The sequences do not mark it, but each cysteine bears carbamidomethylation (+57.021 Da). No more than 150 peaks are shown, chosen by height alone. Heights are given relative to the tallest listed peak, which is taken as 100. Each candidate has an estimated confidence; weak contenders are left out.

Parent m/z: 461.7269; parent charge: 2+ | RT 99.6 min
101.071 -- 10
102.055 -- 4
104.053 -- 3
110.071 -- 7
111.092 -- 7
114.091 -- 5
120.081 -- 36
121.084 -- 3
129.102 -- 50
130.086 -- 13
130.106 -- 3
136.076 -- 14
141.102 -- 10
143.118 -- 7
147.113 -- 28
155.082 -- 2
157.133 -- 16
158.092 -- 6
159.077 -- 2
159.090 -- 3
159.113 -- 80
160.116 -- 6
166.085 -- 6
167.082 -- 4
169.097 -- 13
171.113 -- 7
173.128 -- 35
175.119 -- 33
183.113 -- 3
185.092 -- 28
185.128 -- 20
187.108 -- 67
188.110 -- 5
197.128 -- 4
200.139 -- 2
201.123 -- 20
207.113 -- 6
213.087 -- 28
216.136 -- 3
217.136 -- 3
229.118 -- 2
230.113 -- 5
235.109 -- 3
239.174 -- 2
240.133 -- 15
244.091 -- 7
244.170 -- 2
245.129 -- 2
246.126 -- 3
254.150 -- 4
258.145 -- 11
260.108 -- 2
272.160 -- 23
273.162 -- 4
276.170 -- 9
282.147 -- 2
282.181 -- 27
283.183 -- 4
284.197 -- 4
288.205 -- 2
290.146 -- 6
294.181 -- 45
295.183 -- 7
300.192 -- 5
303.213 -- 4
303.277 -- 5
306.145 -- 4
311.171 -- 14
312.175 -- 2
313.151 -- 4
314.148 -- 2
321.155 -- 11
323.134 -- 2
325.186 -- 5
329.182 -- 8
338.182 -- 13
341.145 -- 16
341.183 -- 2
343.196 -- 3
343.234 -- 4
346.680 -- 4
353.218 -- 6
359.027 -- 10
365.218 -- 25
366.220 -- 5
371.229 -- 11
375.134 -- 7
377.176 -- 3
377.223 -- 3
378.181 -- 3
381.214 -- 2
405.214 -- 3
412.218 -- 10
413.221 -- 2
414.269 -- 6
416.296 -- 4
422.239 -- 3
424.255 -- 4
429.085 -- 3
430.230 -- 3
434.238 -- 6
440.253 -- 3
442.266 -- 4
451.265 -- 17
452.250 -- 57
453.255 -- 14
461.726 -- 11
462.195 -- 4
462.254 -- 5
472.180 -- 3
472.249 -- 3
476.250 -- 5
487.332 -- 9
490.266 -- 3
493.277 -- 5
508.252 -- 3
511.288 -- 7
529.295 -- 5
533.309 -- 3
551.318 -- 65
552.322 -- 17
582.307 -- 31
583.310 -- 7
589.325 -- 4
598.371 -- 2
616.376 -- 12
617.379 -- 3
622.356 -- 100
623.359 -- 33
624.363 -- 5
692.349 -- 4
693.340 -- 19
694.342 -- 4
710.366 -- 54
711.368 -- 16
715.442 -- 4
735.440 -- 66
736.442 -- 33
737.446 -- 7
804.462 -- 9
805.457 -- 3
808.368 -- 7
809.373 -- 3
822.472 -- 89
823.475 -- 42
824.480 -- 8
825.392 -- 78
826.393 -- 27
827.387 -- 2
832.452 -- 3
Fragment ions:
825.392  y6
710.366  y5
175.119  y1
582.307  y4
185.092  a2
213.087  b2
826.393  y6+i
693.340  y5-NH3
451.265  y3
341.145  b3
711.368  y5+i
136.076  imm. Y
338.182  y2
461.726  precursor²⁺
321.155  y2-NH3
101.071  imm. Q
583.310  y4+i
808.368  y6-NH3
375.134  int(DQM)
434.238  y3-NH3
158.092  y1-NH3
694.342  y5-NH3+i
313.151  a3
809.373  y6-NH3+i
472.180  b4
104.053  imm. M
323.134  b3-H2O
Hits:
- PDQMLYR - 0.99
PTMs: none
Chemical formula: C40H63N11O12S
Calculated mass: 921.4378 Da
Error: +1.5 ppm
Explained intensity: 23%
Backbone bonds with an ion: 6 of 6
From protein: Cytochrome c oxidase subunit 7A2-like, mitochondrial (COX7A2L, O14548)
Residues: 82-88
Protein's organism: Homo sapiens
Order not shown by the fragments: none

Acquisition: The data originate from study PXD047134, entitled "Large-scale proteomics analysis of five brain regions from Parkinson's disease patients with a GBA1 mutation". Species of origin: Homo sapiens. Conditions of this sample: material: brain tissue; clinical group: idiopathic Parkinson's disease. Protease: trypsin. Tandem mass spectra were obtained on Q Exactive HF by means of HCD fragmentation.